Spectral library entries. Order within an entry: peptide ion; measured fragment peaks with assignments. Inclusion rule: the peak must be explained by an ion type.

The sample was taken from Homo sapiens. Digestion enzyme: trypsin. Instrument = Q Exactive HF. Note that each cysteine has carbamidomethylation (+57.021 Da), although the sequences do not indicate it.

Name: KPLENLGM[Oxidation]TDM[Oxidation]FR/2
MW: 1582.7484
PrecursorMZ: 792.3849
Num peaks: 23
120.081 10 imm F
175.120 33 y1
226.156 28 b2
321.230 31 b3-H2O
339.242 15 b3
340.189 19 internal PLE
405.226 19 y3-CH4SO
454.233 12 internal PLEN
469.223 18 y3
695.414 13 b6
696.327 18 b12-H2O++
760.386 100 parent-CH4SO++
783.382 10 parent-H2O++
783.876 15 parent-NH3++
825.359 43 y7-CH4SO
889.356 21 y7
938.442 15 y8-CH4SO
1052.491 28 y9-CH4SO
1116.496 13 y9
1181.533 33 y10-CH4SO
1245.526 14 y10
1294.611 20 y11-CH4SO
1391.670 27 y12-CH4SO
Probability: 99%